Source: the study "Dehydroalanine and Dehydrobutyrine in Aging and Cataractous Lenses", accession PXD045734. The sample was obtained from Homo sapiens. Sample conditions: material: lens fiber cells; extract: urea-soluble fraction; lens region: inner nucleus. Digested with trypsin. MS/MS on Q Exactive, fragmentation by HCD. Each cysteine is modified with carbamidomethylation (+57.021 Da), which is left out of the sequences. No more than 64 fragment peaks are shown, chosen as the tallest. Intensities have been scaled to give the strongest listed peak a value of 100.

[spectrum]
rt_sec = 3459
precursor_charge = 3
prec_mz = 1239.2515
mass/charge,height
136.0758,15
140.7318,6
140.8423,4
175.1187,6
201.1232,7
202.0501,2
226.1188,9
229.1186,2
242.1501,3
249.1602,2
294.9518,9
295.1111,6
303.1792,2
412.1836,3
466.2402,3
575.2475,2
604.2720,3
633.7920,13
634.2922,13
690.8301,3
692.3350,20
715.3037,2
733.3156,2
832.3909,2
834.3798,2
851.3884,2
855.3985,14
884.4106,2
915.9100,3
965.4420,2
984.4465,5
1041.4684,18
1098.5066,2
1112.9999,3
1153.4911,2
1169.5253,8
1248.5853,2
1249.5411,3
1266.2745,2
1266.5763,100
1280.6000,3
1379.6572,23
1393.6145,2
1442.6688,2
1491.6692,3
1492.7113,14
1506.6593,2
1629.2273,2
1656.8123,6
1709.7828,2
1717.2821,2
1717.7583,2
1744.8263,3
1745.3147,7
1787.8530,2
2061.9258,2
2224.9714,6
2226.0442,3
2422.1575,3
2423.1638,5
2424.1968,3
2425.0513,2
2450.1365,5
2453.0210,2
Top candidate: VEGGTW(+31.99)AVYERPNFAGYMYILPQGEYPEYQR 80%
Observed mass: 3714.733 Da
Peaks accounted for:
Imm-Y: 136.0758
y1: 175.1187
a2: 201.1232
internal-PQ: 226.1188
b2: 229.1186
internal-YM: 295.1111
y2: 303.1792
internal-PQGE: 412.1836
y3: 466.2402
internal-PQGEY: 575.2475
y10++: 633.7920
y10++ M+1: 634.2922
y5: 692.3350
b7-H2O: 715.3037
b7: 733.3156
b8: 832.3909
y6: 855.3985
b17++: 965.4420
y7: 984.4465
y8: 1041.4684
y9: 1169.5253
y10-NH3: 1249.5411
y10: 1266.5763
b11: 1280.6000
y11: 1379.6572
y23++: 1442.6688
b13: 1491.6692
b15: 1709.7828
a21: 2422.1575
a21 M+1: 2423.1638
b21: 2450.1365